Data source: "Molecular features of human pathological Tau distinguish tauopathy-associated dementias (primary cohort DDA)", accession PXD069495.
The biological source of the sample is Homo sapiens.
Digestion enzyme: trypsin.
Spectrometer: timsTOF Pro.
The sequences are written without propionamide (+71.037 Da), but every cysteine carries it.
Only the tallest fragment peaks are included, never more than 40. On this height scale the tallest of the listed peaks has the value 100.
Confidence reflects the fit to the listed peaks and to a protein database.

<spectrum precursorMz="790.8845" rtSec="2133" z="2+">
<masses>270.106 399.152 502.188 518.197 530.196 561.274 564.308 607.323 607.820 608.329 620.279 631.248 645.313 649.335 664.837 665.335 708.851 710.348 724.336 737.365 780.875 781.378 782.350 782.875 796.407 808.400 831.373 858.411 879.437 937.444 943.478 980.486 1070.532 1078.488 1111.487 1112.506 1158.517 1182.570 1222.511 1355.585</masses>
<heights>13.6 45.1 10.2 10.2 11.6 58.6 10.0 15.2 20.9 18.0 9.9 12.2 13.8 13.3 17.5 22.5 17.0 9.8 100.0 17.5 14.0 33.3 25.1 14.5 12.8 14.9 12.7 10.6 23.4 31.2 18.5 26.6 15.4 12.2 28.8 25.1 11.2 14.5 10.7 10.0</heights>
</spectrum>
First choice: ILDQCNVYNSGQR
ID confidence: 90%
Calculated mass: 1579.7413 Da; Precursor mass error: +8.3 ppm; Matched intensity: 29%; Protein: Heterogeneous nuclear ribonucleoprotein U-like protein 2 (HNRNPUL2, Q1KMD3); Residues: 534-546; Species: Homo sapiens
Identified fragments:
- 561.274: y5
- 620.279: y10 2+
- 724.336: y6
- 937.444: y8
- 1111.487: y9
- 1222.511: y10-NH3